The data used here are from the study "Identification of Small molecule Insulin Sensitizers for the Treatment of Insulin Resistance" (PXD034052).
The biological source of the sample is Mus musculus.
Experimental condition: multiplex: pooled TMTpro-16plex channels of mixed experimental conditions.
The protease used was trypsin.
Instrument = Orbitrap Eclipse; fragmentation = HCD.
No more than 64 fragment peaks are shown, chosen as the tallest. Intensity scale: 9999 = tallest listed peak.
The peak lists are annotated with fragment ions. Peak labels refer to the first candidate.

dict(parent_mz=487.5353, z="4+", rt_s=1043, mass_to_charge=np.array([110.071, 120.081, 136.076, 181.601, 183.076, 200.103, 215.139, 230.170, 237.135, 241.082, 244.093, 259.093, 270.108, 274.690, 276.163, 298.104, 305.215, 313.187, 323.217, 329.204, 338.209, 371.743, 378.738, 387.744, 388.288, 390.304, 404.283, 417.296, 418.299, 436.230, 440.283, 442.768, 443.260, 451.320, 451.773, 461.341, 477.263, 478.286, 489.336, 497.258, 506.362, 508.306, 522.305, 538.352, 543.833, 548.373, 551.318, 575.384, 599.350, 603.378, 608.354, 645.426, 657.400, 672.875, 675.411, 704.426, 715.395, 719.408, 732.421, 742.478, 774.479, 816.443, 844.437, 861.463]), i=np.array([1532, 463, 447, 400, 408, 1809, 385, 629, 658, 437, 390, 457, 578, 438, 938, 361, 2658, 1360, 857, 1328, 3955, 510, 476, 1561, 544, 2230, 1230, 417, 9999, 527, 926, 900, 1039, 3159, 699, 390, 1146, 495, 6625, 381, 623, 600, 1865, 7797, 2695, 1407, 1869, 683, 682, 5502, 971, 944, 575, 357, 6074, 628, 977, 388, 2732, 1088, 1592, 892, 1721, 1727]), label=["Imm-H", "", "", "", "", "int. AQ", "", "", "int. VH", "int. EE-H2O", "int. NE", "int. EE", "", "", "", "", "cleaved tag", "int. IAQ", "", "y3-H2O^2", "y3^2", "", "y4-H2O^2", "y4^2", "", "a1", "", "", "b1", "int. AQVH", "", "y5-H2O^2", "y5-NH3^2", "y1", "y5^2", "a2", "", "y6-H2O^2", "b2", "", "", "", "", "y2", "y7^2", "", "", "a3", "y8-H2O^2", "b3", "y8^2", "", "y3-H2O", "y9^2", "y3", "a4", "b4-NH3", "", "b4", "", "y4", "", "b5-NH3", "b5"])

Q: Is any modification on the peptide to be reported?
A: Yes. Mods: a TMTpro tag on the N-terminus and a TMTpro tag on K12.

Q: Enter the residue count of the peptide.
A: It contains 12 residues.

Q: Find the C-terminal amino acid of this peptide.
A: K, that is, lysine.

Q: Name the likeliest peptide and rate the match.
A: [TMTpro]-LANEEIAQVHSK[TMTpro]
Assignment confidence: high